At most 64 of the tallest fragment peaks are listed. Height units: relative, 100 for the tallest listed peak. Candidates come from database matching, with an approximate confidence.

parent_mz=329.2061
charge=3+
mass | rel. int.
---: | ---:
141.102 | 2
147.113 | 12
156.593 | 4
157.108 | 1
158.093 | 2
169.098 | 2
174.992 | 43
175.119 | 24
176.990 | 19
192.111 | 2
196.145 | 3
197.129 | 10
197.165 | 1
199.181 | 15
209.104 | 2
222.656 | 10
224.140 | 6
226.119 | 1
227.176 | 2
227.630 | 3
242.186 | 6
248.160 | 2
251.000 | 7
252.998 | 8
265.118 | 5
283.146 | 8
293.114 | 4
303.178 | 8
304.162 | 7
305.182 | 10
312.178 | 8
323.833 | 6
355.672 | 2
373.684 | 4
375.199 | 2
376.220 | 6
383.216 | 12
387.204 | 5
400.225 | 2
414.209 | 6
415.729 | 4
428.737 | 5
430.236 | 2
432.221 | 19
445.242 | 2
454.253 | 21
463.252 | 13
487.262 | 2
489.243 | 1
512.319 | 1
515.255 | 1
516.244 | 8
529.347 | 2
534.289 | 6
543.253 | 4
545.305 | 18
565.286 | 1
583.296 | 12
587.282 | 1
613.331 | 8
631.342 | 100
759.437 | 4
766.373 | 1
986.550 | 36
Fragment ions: 147.113 (y1+); 199.181 (a2+); 227.176 (b2+); 248.160 (y2+); 305.182 (y3+); 376.220 (y4+); 445.242 (y5-H2O+); 463.252 (y5+); 534.289 (y6+); 613.331 (y7-H2O+); 631.342 (y7+); 759.437 (y8+)
Plausible peptides:
  LLKPASAGTK 99%
PTMs: none | Calculated mass: 984.5968 Da | Share of listed intensity explained: 32% | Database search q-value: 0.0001 | Protein match: ATPase family gene 2 protein homolog A (Afg2a, Q3UMC0) | Species: Mus musculus | Measured neutral mass: 984.596 Da

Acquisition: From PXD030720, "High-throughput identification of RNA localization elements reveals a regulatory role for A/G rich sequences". Taxon: Mus musculus. Recorded for this sample: material: RNA pull-down eluate from differentiated neuronal cell lysate; extract: desthiobiotinylated RNA affinity purification. Digestion was done with trypsin. The mass spectrometer was Q Exactive HF. Processing: isotope clusters collapsed and converted to charge 1; other peaks left as measured.